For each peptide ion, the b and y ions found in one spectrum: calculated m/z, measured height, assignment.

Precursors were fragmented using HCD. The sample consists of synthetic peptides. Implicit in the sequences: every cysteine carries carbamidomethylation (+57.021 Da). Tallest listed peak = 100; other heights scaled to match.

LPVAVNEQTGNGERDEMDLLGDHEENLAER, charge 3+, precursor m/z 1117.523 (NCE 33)
175.119[39](y1)  211.144[94](b2)  310.213[27](b3)  375.199[15](y3)  381.250[73](b4)
480.318[16](b5)  499.239[23](y8^2)  585.263[15](y10^2)  602.326[19](y5)  698.347[17](y12^2)
731.368[26](y6)  860.411[22](y7)  978.442[14](b18^2)  997.470[100](y8)  1112.497[16](y9)
1169.518[48](y10)  1250.554[19](y22^2)  1282.602[22](y11)  1379.104[36](y24^2)  1395.686[39](y12)
1436.126[75](y25^2)  1485.660[32](y26^2)  1521.179[62](y27^2)  1570.713[43](y28^2)

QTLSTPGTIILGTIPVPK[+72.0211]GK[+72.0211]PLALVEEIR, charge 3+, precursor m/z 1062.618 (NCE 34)
175.119[10](y1)  230.114[9](b2)  288.203[13](y2)  343.198[6](b3)  417.246[6](y3)
430.230[3](b4)  520.311[3](y9^2)  531.277[3](b5)  546.288[6](y4)  645.357[8](y5)
748.938[3](y12^2)  758.441[8](y6)  786.399[5](b8)  797.464[61](y13^2)  829.478[11](y7)
846.998[2](y14^2)  899.483[14](b9)  942.562[4](y8)  1012.567[10](b10)  1039.615[100](y9)
1239.731[8](y10)  1296.752[43](y11)  1496.868[6](y12)  1593.921[71](y13)  1692.990[3](y14)
1790.042[55](y15)

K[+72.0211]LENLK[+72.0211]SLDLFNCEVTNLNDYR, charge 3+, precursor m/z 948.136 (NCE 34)
175.119[26](y1)  314.207[21](b2)  338.182[96](y2)  435.750[4](b6^2)  443.250[16](b3)
453.209[10](y3)  479.266[7](b7^2)  557.293[19](b4)  567.252[33](y4)  649.864[2](b10^2)
670.377[45](b5)  680.336[23](y5)  794.379[40](y6)  870.493[30](b6)  895.427[100](y7)
924.956[44](b14^2)  957.525[8](b7)  994.495[58](y8)  1025.014[6](b16^2)  1070.609[4](b8)
1123.538[40](y9)  1185.636[26](b9)  1298.720[9](b10)  1559.832[2](b12)

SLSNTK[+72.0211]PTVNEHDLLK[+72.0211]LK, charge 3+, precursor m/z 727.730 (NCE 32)
147.113[20](y1)  201.123[51](b2)  260.197[9](y2)  288.155[9](b3)  460.313[11](y3)
469.787[1](y7^2)  500.769[4](b9^2)  503.246[10](b5)  534.308[1](y8^2)  573.397[5](y4)
591.330[7](y9^2)  640.864[6](y10^2)  686.481[6](y5)  691.388[6](y11^2)  703.362[3](b6)
739.914[100](y12^2)  800.415[1](b7)  801.508[9](y6)  804.897[1](b14^2)  839.972[14](y13^2)
861.439[2](b15^2)  890.496[3](y14^2)  901.463[3](b8)  938.567[11](y7)  947.518[9](y15^2)
991.034[8](y16^2)  1047.576[1](y17^2)  1181.652[10](y9)  1243.616[5](b11)  1280.721[5](y10)
1381.769[2](y11)  1478.821[24](y12)  1678.937[1](y13)

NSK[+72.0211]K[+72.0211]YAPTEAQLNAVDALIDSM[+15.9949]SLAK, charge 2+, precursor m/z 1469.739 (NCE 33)
147.113[6](y1)  218.150[18](y2)  331.234[4](y3)  402.198[100](b3)  418.266[10](y4)
565.301[7](y5)  602.314[46](b4)  652.333[24](y6)  765.378[10](b5)  767.360[25](y7)
836.415[17](b6)  880.444[23](y8)  880.447[23](b15^2)  993.529[8](y9)  1064.566[19](y10)
1179.593[20](y11)  1278.661[9](y12)  1349.698[6](y13)  1463.741[13](y14)  1576.825[8](y15)
1775.921[5](y17)

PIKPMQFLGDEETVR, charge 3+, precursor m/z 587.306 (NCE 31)
175.119[23](y1)  211.144[12](b2)  284.170[1](b5^2)  339.239[6](b3)  348.199[5](b6^2)
374.677[1](y6^2)  375.235[13](y3)  421.733[10](b7^2)  436.292[1](b4)  459.730[3](y8^2)
478.275[6](b8^2)  504.278[12](y4)  533.264[2](y9^2)  564.299[1](b10^2)  567.332[1](b5)
597.293[1](y10^2)  633.320[21](y5)  662.814[1](y11^2)  695.391[8](b6)  711.340[4](y12^2)
748.347[15](y6)  775.388[8](y13^2)  805.369[100](y7)  831.930[3](y14^2)  842.459[8](b7)
918.453[25](y8)  955.543[1](b8)  1065.521[13](y9)  1127.592[1](b10)  1193.580[3](y10)
1324.620[1](y11)  1421.673[1](y12)